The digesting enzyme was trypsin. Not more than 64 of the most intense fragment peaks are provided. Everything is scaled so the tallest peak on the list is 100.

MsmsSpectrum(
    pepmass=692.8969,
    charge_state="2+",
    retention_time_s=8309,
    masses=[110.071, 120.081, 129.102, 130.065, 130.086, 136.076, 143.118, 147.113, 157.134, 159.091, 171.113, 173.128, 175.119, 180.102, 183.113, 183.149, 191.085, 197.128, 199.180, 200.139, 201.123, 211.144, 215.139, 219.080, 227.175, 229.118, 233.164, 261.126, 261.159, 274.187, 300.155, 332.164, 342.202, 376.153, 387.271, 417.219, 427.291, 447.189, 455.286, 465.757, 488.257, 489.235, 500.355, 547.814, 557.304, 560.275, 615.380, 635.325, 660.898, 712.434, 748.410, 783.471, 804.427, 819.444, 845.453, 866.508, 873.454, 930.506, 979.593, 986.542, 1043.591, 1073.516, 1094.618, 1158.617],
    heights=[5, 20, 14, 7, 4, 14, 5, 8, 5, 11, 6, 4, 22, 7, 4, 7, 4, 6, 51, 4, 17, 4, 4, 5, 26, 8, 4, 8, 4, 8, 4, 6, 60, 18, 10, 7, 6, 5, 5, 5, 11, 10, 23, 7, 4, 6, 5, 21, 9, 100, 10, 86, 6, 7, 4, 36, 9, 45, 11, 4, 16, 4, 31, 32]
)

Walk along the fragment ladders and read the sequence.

Precursor: m/z 692.8969; charge: 2+; neutral mass: 1383.779 Da.

Beginning at water plus a proton (19.018), read the y ions from the C-terminus:
y1 175.119: +156.101 = R
y2 274.187: +99.068 = V
y3 387.271: +113.084 = L/I
y4 500.355: +113.084 = L/I
y5 615.380: +115.025 = D
y6 712.434: +97.054 = P
y7 783.471: +71.037 = A
y8 930.506: +147.035 = M(+15.99)
y9 1043.591: +113.085 = L/I
y10 1158.617: +115.026 = D
Last y ion to whole peptide (MH+): 226.17 = possibly L/I + L/I

The b ladder begins at 1.007 (a proton) and is read from the N-terminus:
b2 227.175: +226.168 = possibly L/I + L/I
b3 342.202: +115.027 = D
b4 455.286: +113.084 = L/I

The steps fix [gap 226.168]DLM(ox)APDLLVR, where a mass stands for residues that they leave open. Mass does not tell L from I, so L stands for either.

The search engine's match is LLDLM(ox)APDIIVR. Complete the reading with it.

Gap 226.168 -> LL (226.168)
Whole peptide: calculated 1383.780 Da, measured 1383.779.

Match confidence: 0.99
Annotated peaks:
y1	175.119
M(ox)A-CO internal	191.085
a2	199.180
LD-CO internal	201.123
M(ox)A internal	219.080
b2	227.175
LD internal	229.118
LM(ox) internal	261.126
y2	274.187
LM(ox)A internal	332.164
b3	342.202
DLM(ox) internal	376.153
y3	387.271
a4	427.291
DLM(ox)A internal	447.189
b4	455.286
y8++	465.757
LDLM(ox) internal	489.235
y4	500.355
y5	615.380
precursor-CH4SO++	660.898
y6	712.434
y7	783.471
y8-CH4SO	866.508
y8	930.506
y9-CH4SO	979.593
y9	1043.591
y10-CH4SO	1094.618
y10	1158.617